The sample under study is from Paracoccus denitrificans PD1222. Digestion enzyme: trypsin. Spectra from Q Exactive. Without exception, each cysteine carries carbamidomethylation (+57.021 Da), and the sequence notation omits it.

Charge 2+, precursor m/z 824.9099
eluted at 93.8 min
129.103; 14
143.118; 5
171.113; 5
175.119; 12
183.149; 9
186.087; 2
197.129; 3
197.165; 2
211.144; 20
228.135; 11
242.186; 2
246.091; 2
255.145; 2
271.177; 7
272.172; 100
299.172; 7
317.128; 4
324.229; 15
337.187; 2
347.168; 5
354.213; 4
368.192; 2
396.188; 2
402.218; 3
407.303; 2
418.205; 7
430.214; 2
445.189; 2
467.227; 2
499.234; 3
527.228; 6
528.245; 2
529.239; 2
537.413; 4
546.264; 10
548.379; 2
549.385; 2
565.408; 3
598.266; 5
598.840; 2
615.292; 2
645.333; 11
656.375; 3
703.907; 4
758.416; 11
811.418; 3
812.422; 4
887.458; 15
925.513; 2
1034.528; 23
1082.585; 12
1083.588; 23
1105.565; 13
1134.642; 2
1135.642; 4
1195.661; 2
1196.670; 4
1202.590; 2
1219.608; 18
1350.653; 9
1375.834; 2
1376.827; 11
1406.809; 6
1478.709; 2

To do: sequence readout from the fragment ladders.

The precursor's neutral mass is 1647.805 Da, given m/z 824.9099 and charge 2+.

Take water plus a proton (19.018) as the start and read the y series from the C-terminus:
y1 175.119: +156.101 = R
y3 347.168: +172.049 = a gap (could be D + G, in either order)
y4 418.205: +71.037 = A
y5 546.264: +128.059 = Q
y6 645.333: +99.069 = V
y7 758.416: +113.083 = L/I
y8 887.458: +129.042 = E
y9 1034.528: +147.070 = F
y10 1105.565: +71.037 = A
y11 1219.608: +114.043 = N
y12 1350.653: +131.045 = M
y(n) 1478.709: +128.056 = a gap (could be Q, or A + G, in either order)
Last y -> MH+ (whole peptide): 170.10 = a gap (could be A + V, or G + L/I, in either order)

For the b series, read from the N-terminus and start from a proton (1.007):
b2 171.113: +170.106 = a gap (could be A + V, or G + L/I, in either order)
b3 228.135: +57.022 = G
b4 299.172: +71.037 = A
b5 430.214: +131.042 = M
b7 615.292: +185.078 = a gap (could be A + N, or G + Q, in either order)

Sequence with mass gaps: [gap 170.106]GAMNAFELVQA[gap 172.049]R. L = Leu or Ile.

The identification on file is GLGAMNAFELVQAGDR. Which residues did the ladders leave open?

The gap of 170.106 is GL, calculated 170.106.
The gap of 172.049 is GD, calculated 172.048.
Peptide mass: 1647.804 Da (calculated).

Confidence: 99%
Fragment annotation:
* 1034.528 = y(9)
* 1219.608 = y(11)
* 887.458 = y(8)
* 1105.565 = y(10)
* 175.119 = y(1)
* 758.416 = y(7)
* 228.135 = b(3)
* 645.333 = y(6)
* 546.264 = y(5)
* 1350.653 = y(12)
* 271.177 = a(4)
* 299.172 = b(4)
* 418.205 = y(4)
* 527.228 = b(6)-17
* 598.266 = b(7)-17
* 143.118 = a(2)
* 171.113 = b(2)
* 347.168 = y(3)
* 317.128 = internal AMN
* 402.218 = a(5)
* 1478.709 = y(14)
* 529.239 = y(5)-17
* 615.292 = b(7)
* 430.214 = b(5)
* 1202.590 = y(11)-17